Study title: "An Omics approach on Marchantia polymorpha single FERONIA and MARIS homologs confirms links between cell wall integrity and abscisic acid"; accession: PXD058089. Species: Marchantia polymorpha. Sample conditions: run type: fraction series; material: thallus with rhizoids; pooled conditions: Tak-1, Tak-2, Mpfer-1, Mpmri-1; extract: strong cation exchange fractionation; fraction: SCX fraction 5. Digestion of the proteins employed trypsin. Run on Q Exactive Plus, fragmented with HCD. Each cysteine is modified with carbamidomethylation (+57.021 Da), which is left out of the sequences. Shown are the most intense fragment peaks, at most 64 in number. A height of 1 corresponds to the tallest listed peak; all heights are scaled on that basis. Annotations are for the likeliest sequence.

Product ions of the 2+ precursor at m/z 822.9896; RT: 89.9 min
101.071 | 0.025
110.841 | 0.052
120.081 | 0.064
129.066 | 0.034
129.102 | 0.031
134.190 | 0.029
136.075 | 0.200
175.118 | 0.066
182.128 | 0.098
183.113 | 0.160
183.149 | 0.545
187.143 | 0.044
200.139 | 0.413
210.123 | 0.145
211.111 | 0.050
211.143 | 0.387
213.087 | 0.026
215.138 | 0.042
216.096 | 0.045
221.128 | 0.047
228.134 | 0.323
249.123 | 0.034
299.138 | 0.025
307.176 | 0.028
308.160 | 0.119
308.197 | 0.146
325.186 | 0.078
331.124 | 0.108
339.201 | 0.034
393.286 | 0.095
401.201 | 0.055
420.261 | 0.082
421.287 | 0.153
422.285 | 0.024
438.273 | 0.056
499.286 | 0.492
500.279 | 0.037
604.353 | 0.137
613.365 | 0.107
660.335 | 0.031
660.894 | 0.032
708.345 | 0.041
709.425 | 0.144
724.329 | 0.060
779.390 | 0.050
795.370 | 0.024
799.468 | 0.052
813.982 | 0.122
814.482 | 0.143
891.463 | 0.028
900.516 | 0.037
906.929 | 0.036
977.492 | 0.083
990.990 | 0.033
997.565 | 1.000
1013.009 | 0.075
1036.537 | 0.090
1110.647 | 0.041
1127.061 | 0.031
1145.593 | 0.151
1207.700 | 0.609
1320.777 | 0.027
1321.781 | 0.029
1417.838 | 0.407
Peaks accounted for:
a1+	101.071
y1+	175.118
internal PL-CO	183.149
a2+	200.139
b2-H2O+	210.123
internal PL	211.143
b2+	228.134
b3-H2O+	307.176
b3-NH3+	308.160
internal PLP	308.197
b3+	325.186
b4-H2O+	420.261
b4+	438.273
y9++	499.286
y11++	604.353
y5+	613.365
y12++	660.894
y13++	709.425
y7+	799.468
precursor-H2O++	813.982
precursor-H2O++ isotope	814.482
y8+	900.516
y9+	997.565
y10+	1110.647
y11+	1207.700
y12+	1320.777
y12+ isotope	1321.781
y13+	1417.838
ID: QVPLPIPTSVPELVR, high
Mods: none
Calculated monoisotopic mass: 1643.9610 Da
Explained intensity: 72%
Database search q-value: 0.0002
Neutral mass: 1643.965 Da
Residues whose order the peaks leave open: Q1-V2, S9-V10, P11-V14